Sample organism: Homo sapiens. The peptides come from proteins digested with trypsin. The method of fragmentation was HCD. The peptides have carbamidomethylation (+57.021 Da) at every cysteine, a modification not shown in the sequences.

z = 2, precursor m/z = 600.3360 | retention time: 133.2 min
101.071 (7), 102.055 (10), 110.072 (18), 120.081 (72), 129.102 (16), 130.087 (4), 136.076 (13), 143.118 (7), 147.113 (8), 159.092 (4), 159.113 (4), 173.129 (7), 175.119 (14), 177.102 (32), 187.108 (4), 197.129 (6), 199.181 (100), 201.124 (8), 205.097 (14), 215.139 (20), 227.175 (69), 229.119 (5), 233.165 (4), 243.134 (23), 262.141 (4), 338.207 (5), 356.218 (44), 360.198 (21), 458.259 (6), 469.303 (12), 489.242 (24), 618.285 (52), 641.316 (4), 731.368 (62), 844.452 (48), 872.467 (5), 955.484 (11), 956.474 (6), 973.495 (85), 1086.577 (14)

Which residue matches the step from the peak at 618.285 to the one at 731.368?
The residue matching the gap of 113.083 is leucine or isoleucine (L/I), residue mass 113.084.

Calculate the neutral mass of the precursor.
Using (m/z − 1.00728) × 2, the mass is 1198.657 Da.

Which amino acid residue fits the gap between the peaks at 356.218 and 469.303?
Observed difference: 113.085. Matching residue: leucine or isoleucine (L/I). Residue mass: 113.084.

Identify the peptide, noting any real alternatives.
LLELLEEGQR
Confidence in the match: high, 99%

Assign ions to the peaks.
101.071 imm(Q)
102.055 imm(E)
175.119 y1
199.181 a2
215.139 int. LE-CO
227.175 b2
243.134 int. LE
338.207 b3-H2O
356.218 b3
360.198 y3
469.303 b4
489.242 y4
618.285 y5
731.368 y6
844.452 y7
955.484 y8-H2O
956.474 y8-NH3
973.495 y8
1086.577 y9

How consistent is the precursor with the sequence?
Since the calculated m/z is 600.3352, the error works out to +1.4 ppm.